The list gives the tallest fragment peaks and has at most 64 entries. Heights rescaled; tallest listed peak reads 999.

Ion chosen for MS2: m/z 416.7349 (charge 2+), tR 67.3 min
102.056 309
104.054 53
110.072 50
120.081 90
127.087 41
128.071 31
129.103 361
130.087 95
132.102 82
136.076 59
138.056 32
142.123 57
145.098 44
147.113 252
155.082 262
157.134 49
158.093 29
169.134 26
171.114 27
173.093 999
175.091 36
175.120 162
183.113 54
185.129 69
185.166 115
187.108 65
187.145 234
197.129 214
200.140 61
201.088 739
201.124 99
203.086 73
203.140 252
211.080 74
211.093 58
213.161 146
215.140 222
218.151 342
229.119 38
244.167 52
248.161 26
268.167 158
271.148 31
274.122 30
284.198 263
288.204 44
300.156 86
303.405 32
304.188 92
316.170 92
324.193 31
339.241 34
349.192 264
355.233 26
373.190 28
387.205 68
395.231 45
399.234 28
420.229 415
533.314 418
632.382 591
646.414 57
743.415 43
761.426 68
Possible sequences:
#1 AEVLAMAK: secure, 99%
Modifications: none | Calculated mass: 831.4524 Da | Matched intensity: 69% | Bond coverage: 7 of 7 | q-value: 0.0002 | Termini: one end was not made by the enzyme | Order not fixed by the main ion series: none
Assignments: 102.056: immonium E, 104.054: immonium M, 129.103: y1-H2O+, 130.087: y1-NH3+, 147.113: y1+, 157.134: internal LA-CO, 173.093: a2+, 175.091: internal AM-CO, 185.129: internal LA, 185.166: internal VL-CO, 200.140: y2-H2O+, 201.088: b2+, 201.124: y2-NH3+, 203.086: internal AM, 213.161: internal VL, 218.151: y2+, 229.119: internal EV, 274.122: internal AMA, 284.198: internal VLA, 300.156: b3+, 316.170: internal LAM, 349.192: y3+, 387.205: internal LAMA, 395.231: b4-H2O+, 420.229: y4+, 533.314: y5+, 632.382: y6+, 743.415: y7-H2O+, 761.426: y7+

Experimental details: Species sampled: Drosophila melanogaster. For digestion, trypsin was used. Method used for fragmentation: HCD.